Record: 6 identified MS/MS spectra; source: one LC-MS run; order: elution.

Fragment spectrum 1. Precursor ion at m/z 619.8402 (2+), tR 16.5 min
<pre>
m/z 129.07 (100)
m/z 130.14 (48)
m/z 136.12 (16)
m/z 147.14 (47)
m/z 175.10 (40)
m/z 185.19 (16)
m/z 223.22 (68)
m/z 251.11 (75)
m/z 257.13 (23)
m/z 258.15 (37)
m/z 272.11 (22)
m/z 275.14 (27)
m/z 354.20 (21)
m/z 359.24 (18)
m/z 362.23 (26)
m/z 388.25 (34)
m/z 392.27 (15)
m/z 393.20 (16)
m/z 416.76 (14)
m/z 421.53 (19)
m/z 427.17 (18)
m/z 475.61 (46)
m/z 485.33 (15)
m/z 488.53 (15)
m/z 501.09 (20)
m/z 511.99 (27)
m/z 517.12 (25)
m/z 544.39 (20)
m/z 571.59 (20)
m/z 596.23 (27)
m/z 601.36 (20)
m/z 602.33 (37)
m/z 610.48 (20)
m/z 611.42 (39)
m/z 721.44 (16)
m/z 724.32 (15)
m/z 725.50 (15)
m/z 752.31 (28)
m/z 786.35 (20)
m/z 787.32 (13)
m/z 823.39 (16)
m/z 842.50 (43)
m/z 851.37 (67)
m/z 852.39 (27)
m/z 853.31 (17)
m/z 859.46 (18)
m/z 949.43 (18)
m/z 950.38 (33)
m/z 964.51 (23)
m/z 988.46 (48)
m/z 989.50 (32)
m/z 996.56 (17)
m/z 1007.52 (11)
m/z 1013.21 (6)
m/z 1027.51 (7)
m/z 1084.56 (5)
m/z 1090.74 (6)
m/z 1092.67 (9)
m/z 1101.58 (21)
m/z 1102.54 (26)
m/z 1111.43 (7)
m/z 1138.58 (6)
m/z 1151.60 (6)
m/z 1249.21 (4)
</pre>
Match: HLESEVGVLQK, confident
Monoisotopic mass: 1237.6667 Da
Error: -0.6 ppm
Marked peaks:
<pre>
m/z 129.07 (100) "y1-H2O"
m/z 130.14 (48) "?"
m/z 136.12 (16) "?"
m/z 147.14 (47) "y1"
m/z 175.10 (40) "?"
m/z 185.19 (16) "?"
m/z 223.22 (68) "a2"
m/z 251.11 (75) "b2"
m/z 257.13 (23) "y2-H2O"
m/z 258.15 (37) "y2-NH3"
m/z 272.11 (22) "?"
m/z 275.14 (27) "y2"
m/z 354.20 (21) "?"
m/z 359.24 (18) "?"
m/z 362.23 (26) "b3-H2O"
m/z 388.25 (34) "y3"
m/z 392.27 (15) "?"
m/z 393.20 (16) "?"
m/z 416.76 (14) "?"
m/z 421.53 (19) "?"
m/z 427.17 (18) "?"
m/z 475.61 (46) "?"
m/z 485.33 (15) "?"
m/z 488.53 (15) "?"
m/z 501.09 (20) "?"
m/z 511.99 (27) "?"
m/z 517.12 (25) "?"
m/z 544.39 (20) "y5"
m/z 571.59 (20) "?"
m/z 596.23 (27) "b5"
m/z 601.36 (20) "?"
m/z 602.33 (37) "?"
m/z 610.48 (20) "?"
m/z 611.42 (39) "?"
m/z 721.44 (16) "?"
m/z 724.32 (15) "a7"
m/z 725.50 (15) "?"
m/z 752.31 (28) "b7"
m/z 786.35 (20) "?"
m/z 787.32 (13) "?"
m/z 823.39 (16) "a8"
m/z 842.50 (43) "?"
m/z 851.37 (67) "b8"
m/z 852.39 (27) "b8+i"
m/z 853.31 (17) "?"
m/z 859.46 (18) "y8"
m/z 949.43 (18) "?"
m/z 950.38 (33) "?"
m/z 964.51 (23) "b9"
m/z 988.46 (48) "y9"
m/z 989.50 (32) "y9+i"
m/z 996.56 (17) "?"
m/z 1007.52 (11) "?"
m/z 1013.21 (6) "?"
m/z 1027.51 (7) "?"
m/z 1084.56 (5) "y10-NH3"
m/z 1090.74 (6) "?"
m/z 1092.67 (9) "b10"
m/z 1101.58 (21) "y10"
m/z 1102.54 (26) "?"
m/z 1111.43 (7) "?"
m/z 1138.58 (6) "?"
m/z 1151.60 (6) "?"
m/z 1249.21 (4) "?"
</pre>

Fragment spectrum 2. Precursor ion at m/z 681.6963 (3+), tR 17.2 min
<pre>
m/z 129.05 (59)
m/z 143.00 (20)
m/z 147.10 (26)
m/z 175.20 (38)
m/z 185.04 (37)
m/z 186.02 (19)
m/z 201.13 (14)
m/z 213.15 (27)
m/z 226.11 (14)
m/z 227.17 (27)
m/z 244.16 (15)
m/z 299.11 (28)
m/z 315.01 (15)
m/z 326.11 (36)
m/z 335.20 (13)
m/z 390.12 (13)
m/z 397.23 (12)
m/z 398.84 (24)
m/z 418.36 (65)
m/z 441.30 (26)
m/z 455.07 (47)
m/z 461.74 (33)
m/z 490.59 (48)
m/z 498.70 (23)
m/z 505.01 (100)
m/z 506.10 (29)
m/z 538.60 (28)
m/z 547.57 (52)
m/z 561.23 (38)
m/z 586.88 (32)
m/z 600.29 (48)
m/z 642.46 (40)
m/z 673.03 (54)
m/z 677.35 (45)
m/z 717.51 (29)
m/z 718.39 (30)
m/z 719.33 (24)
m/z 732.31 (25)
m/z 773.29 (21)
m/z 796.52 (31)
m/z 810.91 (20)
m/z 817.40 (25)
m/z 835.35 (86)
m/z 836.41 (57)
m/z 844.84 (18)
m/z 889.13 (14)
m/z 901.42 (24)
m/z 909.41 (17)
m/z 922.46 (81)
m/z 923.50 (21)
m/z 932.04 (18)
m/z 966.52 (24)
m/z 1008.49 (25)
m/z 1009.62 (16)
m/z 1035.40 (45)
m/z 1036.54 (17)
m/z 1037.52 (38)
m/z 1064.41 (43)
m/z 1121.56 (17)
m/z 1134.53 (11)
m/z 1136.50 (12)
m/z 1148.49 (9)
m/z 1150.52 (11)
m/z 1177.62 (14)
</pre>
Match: ATDKHKDIVISPEGEYIK, fairly confident
Monoisotopic mass: 2042.0684 Da
Error: -0.7 ppm
Marked peaks:
<pre>
m/z 129.05 (59) "y1-H2O"
m/z 143.00 (20) "?"
m/z 147.10 (26) "y1"
m/z 175.20 (38) "?"
m/z 185.04 (37) "?"
m/z 186.02 (19) "?"
m/z 201.13 (14) "?"
m/z 213.15 (27) "?"
m/z 226.11 (14) "?"
m/z 227.17 (27) "?"
m/z 244.16 (15) "?"
m/z 299.11 (28) "?"
m/z 315.01 (15) "?"
m/z 326.11 (36) "?"
m/z 335.20 (13) "?"
m/z 390.12 (13) "?"
m/z 397.23 (12) "?"
m/z 398.84 (24) "b7(2+)"
m/z 418.36 (65) "y7(2+)"
m/z 441.30 (26) "?"
m/z 455.07 (47) "b8(2+)"
m/z 461.74 (33) "y8(2+)"
m/z 490.59 (48) "?"
m/z 498.70 (23) "?"
m/z 505.01 (100) "b9(2+)"
m/z 506.10 (29) "?"
m/z 538.60 (28) "?"
m/z 547.57 (52) "?"
m/z 561.23 (38) "b10(2+)"
m/z 586.88 (32) "?"
m/z 600.29 (48) "?"
m/z 642.46 (40) "?"
m/z 673.03 (54) "?"
m/z 677.35 (45) "?"
m/z 717.51 (29) "?"
m/z 718.39 (30) "?"
m/z 719.33 (24) "?"
m/z 732.31 (25) "?"
m/z 773.29 (21) "?"
m/z 796.52 (31) "b7"
m/z 810.91 (20) "b15(2+)"
m/z 817.40 (25) "y7-H2O"
m/z 835.35 (86) "y7"
m/z 836.41 (57) "y7+i"
m/z 844.84 (18) "?"
m/z 889.13 (14) "?"
m/z 901.42 (24) "?"
m/z 909.41 (17) "b8"
m/z 922.46 (81) "y8"
m/z 923.50 (21) "y8+i"
m/z 932.04 (18) "?"
m/z 966.52 (24) "?"
m/z 1008.49 (25) "b9"
m/z 1009.62 (16) "b9+i"
m/z 1035.40 (45) "y9"
m/z 1036.54 (17) "y9+i"
m/z 1037.52 (38) "?"
m/z 1064.41 (43) "?"
m/z 1121.56 (17) "b10"
m/z 1134.53 (11) "y10"
m/z 1136.50 (12) "?"
m/z 1148.49 (9) "?"
m/z 1150.52 (11) "?"
m/z 1177.62 (14) "?"
</pre>

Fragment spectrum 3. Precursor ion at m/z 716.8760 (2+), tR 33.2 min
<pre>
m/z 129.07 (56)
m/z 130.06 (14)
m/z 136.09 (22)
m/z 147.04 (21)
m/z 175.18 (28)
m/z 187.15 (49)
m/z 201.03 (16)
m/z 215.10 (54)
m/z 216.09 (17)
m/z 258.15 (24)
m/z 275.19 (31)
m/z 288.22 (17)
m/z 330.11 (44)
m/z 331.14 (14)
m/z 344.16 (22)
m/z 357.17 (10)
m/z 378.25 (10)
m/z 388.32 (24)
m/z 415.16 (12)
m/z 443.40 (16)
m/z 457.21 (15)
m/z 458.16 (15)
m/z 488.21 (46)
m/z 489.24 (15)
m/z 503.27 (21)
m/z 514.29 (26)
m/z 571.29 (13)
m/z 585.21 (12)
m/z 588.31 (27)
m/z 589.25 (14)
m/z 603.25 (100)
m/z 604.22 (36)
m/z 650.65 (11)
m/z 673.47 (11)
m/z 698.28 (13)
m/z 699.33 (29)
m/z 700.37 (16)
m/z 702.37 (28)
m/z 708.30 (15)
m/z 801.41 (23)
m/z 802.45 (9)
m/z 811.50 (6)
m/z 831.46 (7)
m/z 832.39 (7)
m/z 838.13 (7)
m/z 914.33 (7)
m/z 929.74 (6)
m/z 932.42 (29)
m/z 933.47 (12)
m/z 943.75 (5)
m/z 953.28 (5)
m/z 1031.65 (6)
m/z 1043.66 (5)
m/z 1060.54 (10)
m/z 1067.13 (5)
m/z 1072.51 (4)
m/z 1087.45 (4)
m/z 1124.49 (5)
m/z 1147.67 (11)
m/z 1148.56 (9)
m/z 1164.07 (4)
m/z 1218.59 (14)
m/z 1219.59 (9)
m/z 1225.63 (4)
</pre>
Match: TLASQMVVPQSSGK, confident
Monoisotopic mass: 1431.7392 Da
Error: -1.2 ppm
Marked peaks:
<pre>
m/z 129.07 (56) "y1-H2O"
m/z 130.06 (14) "?"
m/z 136.09 (22) "?"
m/z 147.04 (21) "y1"
m/z 175.18 (28) "?"
m/z 187.15 (49) "a2"
m/z 201.03 (16) "?"
m/z 215.10 (54) "b2"
m/z 216.09 (17) "?"
m/z 258.15 (24) "a3"
m/z 275.19 (31) "?"
m/z 288.22 (17) "?"
m/z 330.11 (44) "?"
m/z 331.14 (14) "?"
m/z 344.16 (22) "?"
m/z 357.17 (10) "?"
m/z 378.25 (10) "y4"
m/z 388.32 (24) "?"
m/z 415.16 (12) "?"
m/z 443.40 (16) "?"
m/z 457.21 (15) "?"
m/z 458.16 (15) "?"
m/z 488.21 (46) "y5-H2O"
m/z 489.24 (15) "y5-H2O+i"
m/z 503.27 (21) "?"
m/z 514.29 (26) "?"
m/z 571.29 (13) "?"
m/z 585.21 (12) "y6-H2O"
m/z 588.31 (27) "?"
m/z 589.25 (14) "?"
m/z 603.25 (100) "y6"
m/z 604.22 (36) "y6+i"
m/z 650.65 (11) "?"
m/z 673.47 (11) "?"
m/z 698.28 (13) "?"
m/z 699.33 (29) "?"
m/z 700.37 (16) "?"
m/z 702.37 (28) "y7"
m/z 708.30 (15) "?"
m/z 801.41 (23) "y8"
m/z 802.45 (9) "y8+i"
m/z 811.50 (6) "?"
m/z 831.46 (7) "?"
m/z 832.39 (7) "?"
m/z 838.13 (7) "?"
m/z 914.33 (7) "y9-H2O"
m/z 929.74 (6) "?"
m/z 932.42 (29) "y9"
m/z 933.47 (12) "y9+i"
m/z 943.75 (5) "?"
m/z 953.28 (5) "?"
m/z 1031.65 (6) "?"
m/z 1043.66 (5) "?"
m/z 1060.54 (10) "y10"
m/z 1067.13 (5) "?"
m/z 1072.51 (4) "?"
m/z 1087.45 (4) "?"
m/z 1124.49 (5) "b11-H2O"
m/z 1147.67 (11) "y11"
m/z 1148.56 (9) "y11+i"
m/z 1164.07 (4) "?"
m/z 1218.59 (14) "y12"
m/z 1219.59 (9) "y12+i"
m/z 1225.63 (4) "?"
</pre>

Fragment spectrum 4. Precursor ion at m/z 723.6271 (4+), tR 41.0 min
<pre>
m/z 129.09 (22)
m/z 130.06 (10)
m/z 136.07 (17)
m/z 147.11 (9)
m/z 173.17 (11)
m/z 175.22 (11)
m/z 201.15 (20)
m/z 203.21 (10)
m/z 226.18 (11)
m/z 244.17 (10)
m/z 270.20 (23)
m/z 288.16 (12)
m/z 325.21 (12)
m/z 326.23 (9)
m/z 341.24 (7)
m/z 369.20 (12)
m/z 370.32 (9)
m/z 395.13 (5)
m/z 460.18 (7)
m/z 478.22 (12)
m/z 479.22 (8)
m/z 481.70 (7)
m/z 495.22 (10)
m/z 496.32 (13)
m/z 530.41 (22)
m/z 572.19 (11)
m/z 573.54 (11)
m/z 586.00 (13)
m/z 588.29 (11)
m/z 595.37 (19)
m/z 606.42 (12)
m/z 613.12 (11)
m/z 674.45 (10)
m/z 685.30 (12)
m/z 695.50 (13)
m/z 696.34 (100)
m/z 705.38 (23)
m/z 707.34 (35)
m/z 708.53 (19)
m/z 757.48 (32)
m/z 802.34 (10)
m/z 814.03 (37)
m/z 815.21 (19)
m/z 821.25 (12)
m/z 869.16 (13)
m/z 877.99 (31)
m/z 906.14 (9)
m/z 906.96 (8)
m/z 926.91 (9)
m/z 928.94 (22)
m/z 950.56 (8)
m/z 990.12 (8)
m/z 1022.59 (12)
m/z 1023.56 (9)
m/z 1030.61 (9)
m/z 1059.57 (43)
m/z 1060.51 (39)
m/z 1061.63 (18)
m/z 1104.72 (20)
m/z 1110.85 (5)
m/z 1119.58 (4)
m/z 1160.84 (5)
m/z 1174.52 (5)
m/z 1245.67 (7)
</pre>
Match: LGYTHLYSTTQISVRPLQHTQYER, confident
Monoisotopic mass: 2890.4726 Da
Error: +2.3 ppm
Marked peaks:
<pre>
m/z 129.09 (22) "?"
m/z 130.06 (10) "?"
m/z 136.07 (17) "immonium Y"
m/z 147.11 (9) "?"
m/z 173.17 (11) "?"
m/z 175.22 (11) "y1"
m/z 201.15 (20) "?"
m/z 203.21 (10) "?"
m/z 226.18 (11) "?"
m/z 244.17 (10) "?"
m/z 270.20 (23) "?"
m/z 288.16 (12) "?"
m/z 325.21 (12) "?"
m/z 326.23 (9) "?"
m/z 341.24 (7) "?"
m/z 369.20 (12) "?"
m/z 370.32 (9) "?"
m/z 395.13 (5) "?"
m/z 460.18 (7) "?"
m/z 478.22 (12) "?"
m/z 479.22 (8) "?"
m/z 481.70 (7) "y7(2+)"
m/z 495.22 (10) "?"
m/z 496.32 (13) "?"
m/z 530.41 (22) "?"
m/z 572.19 (11) "b5"
m/z 573.54 (11) "?"
m/z 586.00 (13) "?"
m/z 588.29 (11) "?"
m/z 595.37 (19) "y4"
m/z 606.42 (12) "?"
m/z 613.12 (11) "?"
m/z 674.45 (10) "?"
m/z 685.30 (12) "b6"
m/z 695.50 (13) "?"
m/z 696.34 (100) "y5"
m/z 705.38 (23) "?"
m/z 707.34 (35) "?"
m/z 708.53 (19) "?"
m/z 757.48 (32) "y12(2+)"
m/z 802.34 (10) "?"
m/z 814.03 (37) "y13(2+)"
m/z 815.21 (19) "?"
m/z 821.25 (12) "?"
m/z 869.16 (13) "?"
m/z 877.99 (31) "y14(2+)"
m/z 906.14 (9) "?"
m/z 906.96 (8) "?"
m/z 926.91 (9) "y23(3+)"
m/z 928.94 (22) "y15(2+)"
m/z 950.56 (8) "?"
m/z 990.12 (8) "?"
m/z 1022.59 (12) "y17(2+)"
m/z 1023.56 (9) "?"
m/z 1030.61 (9) "?"
m/z 1059.57 (43) "?"
m/z 1060.51 (39) "?"
m/z 1061.63 (18) "?"
m/z 1104.72 (20) "?"
m/z 1110.85 (5) "?"
m/z 1119.58 (4) "b10-H2O"
m/z 1160.84 (5) "y19(2+)"
m/z 1174.52 (5) "?"
m/z 1245.67 (7) "?"
</pre>

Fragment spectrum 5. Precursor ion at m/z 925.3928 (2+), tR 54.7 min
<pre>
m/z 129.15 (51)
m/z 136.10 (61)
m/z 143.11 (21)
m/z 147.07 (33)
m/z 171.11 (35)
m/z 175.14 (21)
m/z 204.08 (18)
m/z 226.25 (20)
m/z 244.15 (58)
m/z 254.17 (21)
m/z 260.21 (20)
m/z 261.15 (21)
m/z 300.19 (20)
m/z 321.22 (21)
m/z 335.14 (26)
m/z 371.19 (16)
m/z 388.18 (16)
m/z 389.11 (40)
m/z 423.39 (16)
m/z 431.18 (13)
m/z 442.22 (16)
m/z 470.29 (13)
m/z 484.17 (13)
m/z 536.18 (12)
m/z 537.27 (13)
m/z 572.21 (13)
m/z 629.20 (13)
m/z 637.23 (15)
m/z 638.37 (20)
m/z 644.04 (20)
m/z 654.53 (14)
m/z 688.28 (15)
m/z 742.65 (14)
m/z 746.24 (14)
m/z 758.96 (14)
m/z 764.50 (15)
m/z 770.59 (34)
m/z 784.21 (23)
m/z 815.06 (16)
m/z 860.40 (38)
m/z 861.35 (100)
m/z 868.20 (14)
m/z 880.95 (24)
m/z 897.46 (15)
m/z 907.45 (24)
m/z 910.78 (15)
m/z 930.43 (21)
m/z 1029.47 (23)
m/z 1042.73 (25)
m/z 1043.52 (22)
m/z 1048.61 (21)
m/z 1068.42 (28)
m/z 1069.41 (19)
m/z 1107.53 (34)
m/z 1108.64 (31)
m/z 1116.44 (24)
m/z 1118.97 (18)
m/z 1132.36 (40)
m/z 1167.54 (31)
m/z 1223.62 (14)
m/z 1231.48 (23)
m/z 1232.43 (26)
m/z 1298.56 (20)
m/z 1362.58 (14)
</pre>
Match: GLESTMVCVDNSEYM[Oxidation]R, confident
Monoisotopic mass: 1848.7692 Da
Error: +1.0 ppm
Marked peaks:
<pre>
m/z 129.15 (51) "?"
m/z 136.10 (61) "immonium Y"
m/z 143.11 (21) "a2"
m/z 147.07 (33) "?"
m/z 171.11 (35) "b2"
m/z 175.14 (21) "y1"
m/z 204.08 (18) "?"
m/z 226.25 (20) "?"
m/z 244.15 (58) "?"
m/z 254.17 (21) "?"
m/z 260.21 (20) "?"
m/z 261.15 (21) "?"
m/z 300.19 (20) "b3"
m/z 321.22 (21) "?"
m/z 335.14 (26) "?"
m/z 371.19 (16) "?"
m/z 388.18 (16) "?"
m/z 389.11 (40) "?"
m/z 423.39 (16) "?"
m/z 431.18 (13) "?"
m/z 442.22 (16) "?"
m/z 470.29 (13) "b5-H2O"
m/z 484.17 (13) "?"
m/z 536.18 (12) "?"
m/z 537.27 (13) "?"
m/z 572.21 (13) "?"
m/z 629.20 (13) "?"
m/z 637.23 (15) "?"
m/z 638.37 (20) "?"
m/z 644.04 (20) "?"
m/z 654.53 (14) "?"
m/z 688.28 (15) "?"
m/z 742.65 (14) "?"
m/z 746.24 (14) "?"
m/z 758.96 (14) "?"
m/z 764.50 (15) "?"
m/z 770.59 (34) "?"
m/z 784.21 (23) "?"
m/z 815.06 (16) "?"
m/z 860.40 (38) "?"
m/z 861.35 (100) "?"
m/z 868.20 (14) "?"
m/z 880.95 (24) "?"
m/z 897.46 (15) "?"
m/z 907.45 (24) "?"
m/z 910.78 (15) "?"
m/z 930.43 (21) "y7"
m/z 1029.47 (23) "y8"
m/z 1042.73 (25) "?"
m/z 1043.52 (22) "?"
m/z 1048.61 (21) "?"
m/z 1068.42 (28) "?"
m/z 1069.41 (19) "?"
m/z 1107.53 (34) "?"
m/z 1108.64 (31) "?"
m/z 1116.44 (24) "?"
m/z 1118.97 (18) "?"
m/z 1132.36 (40) "y9"
m/z 1167.54 (31) "?"
m/z 1223.62 (14) "?"
m/z 1231.48 (23) "y10"
m/z 1232.43 (26) "?"
m/z 1298.56 (20) "?"
m/z 1362.58 (14) "y11"
</pre>

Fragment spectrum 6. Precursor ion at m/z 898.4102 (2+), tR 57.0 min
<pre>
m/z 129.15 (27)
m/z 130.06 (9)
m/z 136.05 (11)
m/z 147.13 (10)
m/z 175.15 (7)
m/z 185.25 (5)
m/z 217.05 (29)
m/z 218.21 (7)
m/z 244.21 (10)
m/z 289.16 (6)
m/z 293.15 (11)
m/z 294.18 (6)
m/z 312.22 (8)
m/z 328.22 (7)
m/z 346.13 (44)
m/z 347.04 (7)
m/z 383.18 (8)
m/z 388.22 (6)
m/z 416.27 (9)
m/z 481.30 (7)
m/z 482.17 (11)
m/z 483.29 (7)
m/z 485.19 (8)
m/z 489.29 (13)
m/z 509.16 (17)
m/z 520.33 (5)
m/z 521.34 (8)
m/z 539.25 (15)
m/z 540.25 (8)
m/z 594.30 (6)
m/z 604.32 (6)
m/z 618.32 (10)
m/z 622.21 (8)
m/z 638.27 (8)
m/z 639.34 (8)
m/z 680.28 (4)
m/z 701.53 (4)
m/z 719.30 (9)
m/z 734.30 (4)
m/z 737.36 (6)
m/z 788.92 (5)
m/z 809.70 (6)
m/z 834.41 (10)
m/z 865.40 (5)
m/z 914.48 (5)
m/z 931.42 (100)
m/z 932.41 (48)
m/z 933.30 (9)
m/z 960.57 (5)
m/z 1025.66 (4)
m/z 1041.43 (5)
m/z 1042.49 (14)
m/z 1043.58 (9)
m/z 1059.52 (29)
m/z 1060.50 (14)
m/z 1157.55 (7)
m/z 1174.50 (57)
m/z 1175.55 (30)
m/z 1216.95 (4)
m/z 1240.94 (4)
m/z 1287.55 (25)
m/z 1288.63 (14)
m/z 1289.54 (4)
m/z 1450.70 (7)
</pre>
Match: TDEYLDQPCLETVNR, confident
Monoisotopic mass: 1794.8094 Da
Error: -2.0 ppm
Marked peaks:
<pre>
m/z 129.15 (27) "?"
m/z 130.06 (9) "?"
m/z 136.05 (11) "immonium Y"
m/z 147.13 (10) "?"
m/z 175.15 (7) "y1"
m/z 185.25 (5) "?"
m/z 217.05 (29) "b2"
m/z 218.21 (7) "?"
m/z 244.21 (10) "?"
m/z 289.16 (6) "y2"
m/z 293.15 (11) "?"
m/z 294.18 (6) "?"
m/z 312.22 (8) "?"
m/z 328.22 (7) "b3-H2O"
m/z 346.13 (44) "b3"
m/z 347.04 (7) "?"
m/z 383.18 (8) "?"
m/z 388.22 (6) "y3"
m/z 416.27 (9) "?"
m/z 481.30 (7) "a4"
m/z 482.17 (11) "?"
m/z 483.29 (7) "?"
m/z 485.19 (8) "?"
m/z 489.29 (13) "y4"
m/z 509.16 (17) "b4"
m/z 520.33 (5) "?"
m/z 521.34 (8) "y9-H2O(2+)"
m/z 539.25 (15) "?"
m/z 540.25 (8) "?"
m/z 594.30 (6) "a5"
m/z 604.32 (6) "b5-H2O"
m/z 618.32 (10) "y5"
m/z 622.21 (8) "b5"
m/z 638.27 (8) "?"
m/z 639.34 (8) "?"
m/z 680.28 (4) "?"
m/z 701.53 (4) "?"
m/z 719.30 (9) "b6-H2O"
m/z 734.30 (4) "?"
m/z 737.36 (6) "b6"
m/z 788.92 (5) "?"
m/z 809.70 (6) "?"
m/z 834.41 (10) "y7"
m/z 865.40 (5) "b7"
m/z 914.48 (5) "y8-NH3"
m/z 931.42 (100) "y8"
m/z 932.41 (48) "y8+i"
m/z 933.30 (9) "?"
m/z 960.57 (5) "?"
m/z 1025.66 (4) "?"
m/z 1041.43 (5) "y9-H2O"
m/z 1042.49 (14) "y9-NH3"
m/z 1043.58 (9) "y9-NH3+i"
m/z 1059.52 (29) "y9"
m/z 1060.50 (14) "y9+i"
m/z 1157.55 (7) "y10-NH3"
m/z 1174.50 (57) "y10"
m/z 1175.55 (30) "y10+i"
m/z 1216.95 (4) "?"
m/z 1240.94 (4) "?"
m/z 1287.55 (25) "y11"
m/z 1288.63 (14) "y11+i"
m/z 1289.54 (4) "?"
m/z 1450.70 (7) "y12"
</pre>

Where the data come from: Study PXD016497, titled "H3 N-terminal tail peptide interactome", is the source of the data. The specimen is from Xenopus laevis. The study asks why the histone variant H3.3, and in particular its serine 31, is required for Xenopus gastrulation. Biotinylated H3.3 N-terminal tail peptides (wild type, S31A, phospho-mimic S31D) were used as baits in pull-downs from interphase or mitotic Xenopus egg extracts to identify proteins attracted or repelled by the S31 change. Recorded for this sample: material: egg extract; extract: biotinylated H3.3 N-terminal tail peptide pull-down, streptavidin beads. Cleavage enzyme: trypsin. For these measurements the instrument was Orbitrap Fusion and fragmentation was done by HCD. Fragment masses are of low resolution, good to about 0.5 m/z.